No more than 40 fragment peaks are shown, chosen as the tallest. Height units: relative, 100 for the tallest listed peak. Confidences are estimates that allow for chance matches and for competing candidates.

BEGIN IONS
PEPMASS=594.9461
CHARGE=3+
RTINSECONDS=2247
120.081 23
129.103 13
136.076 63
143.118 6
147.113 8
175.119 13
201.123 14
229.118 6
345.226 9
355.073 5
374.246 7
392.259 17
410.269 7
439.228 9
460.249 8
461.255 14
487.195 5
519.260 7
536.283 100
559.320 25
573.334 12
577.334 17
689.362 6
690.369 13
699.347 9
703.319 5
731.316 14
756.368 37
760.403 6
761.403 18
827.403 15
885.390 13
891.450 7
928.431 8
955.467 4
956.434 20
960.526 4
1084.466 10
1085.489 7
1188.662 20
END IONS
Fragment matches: 536.28: y4+, 136.08: imm(Y), 756.37: y6+, 120.08: imm(F), 956.43: b9+, 827.40: y7+, 731.32: b6+, 175.12: y1+, 885.39: b8+, 439.23: y3+, 699.35: y5+, 928.43: a9+, 519.26: y4-NH3+, 487.20: b4+, 703.32: a6+, 955.47: y9+
Candidate sequences:
1. FN(+0.98)SHPFPGAAGYPTYR (high)
Modifications: deamidation on N2 | Formula: C84H111N21O23 | Precursor mass error: +0.2 ppm | Share of listed intensity explained: 57% | Bonds covered: 10 of 15 | Organism: Homo sapiens | Observed mass: 1781.816 Da

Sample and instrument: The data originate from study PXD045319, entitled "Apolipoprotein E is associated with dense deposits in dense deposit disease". The biological source of the sample is Homo sapiens. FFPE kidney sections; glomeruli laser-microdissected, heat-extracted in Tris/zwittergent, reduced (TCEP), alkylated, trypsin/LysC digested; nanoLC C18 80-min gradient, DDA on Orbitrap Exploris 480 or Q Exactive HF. Sample conditions: material: laser-microdissected glomeruli (FFPE kidney biopsy). Protein digestion was performed with trypsin.